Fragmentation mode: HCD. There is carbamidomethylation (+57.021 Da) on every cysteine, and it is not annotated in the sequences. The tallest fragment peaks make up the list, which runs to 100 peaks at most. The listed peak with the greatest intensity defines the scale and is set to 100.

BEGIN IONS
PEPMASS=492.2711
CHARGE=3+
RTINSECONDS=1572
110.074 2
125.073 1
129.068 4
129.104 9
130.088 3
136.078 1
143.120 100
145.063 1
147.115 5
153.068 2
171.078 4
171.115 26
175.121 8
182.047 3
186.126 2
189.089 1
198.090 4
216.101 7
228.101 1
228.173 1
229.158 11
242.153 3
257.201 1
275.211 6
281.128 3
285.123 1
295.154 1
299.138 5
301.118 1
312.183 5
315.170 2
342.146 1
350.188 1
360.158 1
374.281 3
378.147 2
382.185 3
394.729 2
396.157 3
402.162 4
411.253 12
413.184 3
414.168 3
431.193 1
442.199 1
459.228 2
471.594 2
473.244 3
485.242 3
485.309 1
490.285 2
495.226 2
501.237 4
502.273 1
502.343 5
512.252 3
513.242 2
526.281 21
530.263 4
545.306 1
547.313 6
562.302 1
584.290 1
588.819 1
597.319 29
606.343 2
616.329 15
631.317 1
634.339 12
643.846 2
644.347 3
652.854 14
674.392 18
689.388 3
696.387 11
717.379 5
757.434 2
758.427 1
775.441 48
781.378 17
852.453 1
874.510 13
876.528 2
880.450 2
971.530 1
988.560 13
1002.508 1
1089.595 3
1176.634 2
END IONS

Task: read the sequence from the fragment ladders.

With a charge of 3+, the precursor at m/z 492.2711 amounts to 1473.791 Da as a neutral molecule.

Take water plus a proton (19.018) as the start and read the y series from the C-terminus:
y1 147.115: +128.097 = K
y2 275.211: +128.096 = K
y3 374.281: +99.070 = V
y4 502.343: +128.062 = Q
y6 674.392: +172.049 = a gap consistent with D + G
y7 775.441: +101.049 = T
y8 874.510: +99.069 = V
y9 988.560: +114.050 = N
y10 1089.595: +101.035 = T
y11 1176.634: +87.039 = S
Gap from the last y ion to MH+: 298.16 = a gap of unknown composition

The b-ion series, read from the N-terminus, with a start of 1.007 (one proton):
b2 171.115: +170.108 = a gap consistent with A + V, or G + L/I
b3 242.153: +71.038 = A

Given the precursor mass, the b ion at 242.153 and the y ion at 1176.634 break bonds that are 57.02 apart: G

The steps fix (170.108 Da)AGSTNVT(172.049 Da)QVKK, where a mass stands for residues that they leave open.

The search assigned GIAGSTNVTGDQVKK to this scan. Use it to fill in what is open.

The gap of 170.108 is GI, calculated 170.106.
The gap of 172.049 is GD, calculated 172.048.
Calculated mass 1473.779 Da; observed 1473.791 Da.

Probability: 99%
Fragment matches: 147.115 y1 +K | 275.211 y2 +K | 374.281 y3 +V | 502.343 y4 +Q | 674.392 y6 +GD | 775.441 y7 +T | 874.510 y8 +V | 988.560 y9 +N | 1089.595 y10 +T | 545.306 y10 2+ | 1176.634 y11 +S | 588.819 y11 2+ | 652.854 y13 2+ +AG | 171.115 b2 +GI | 242.153 b3 +A | 129.104 y1-H2O | 130.088 y1-NH3 | 257.201 y2-H2O | 757.434 y7-H2O | 971.530 y9-NH3 | 643.846 y13-H2O 2+ | 143.120 a2 | 129.068 internal AG | 145.063 internal GS | 171.078 internal ST-H2O | 189.089 internal ST | 198.090 internal TN-H2O | 216.101 internal TN | 228.173 internal VK | 301.118 internal GDQ | 315.170 internal TNV | 360.158 internal GSTN | 644.347 y13-H2O 2+ iso1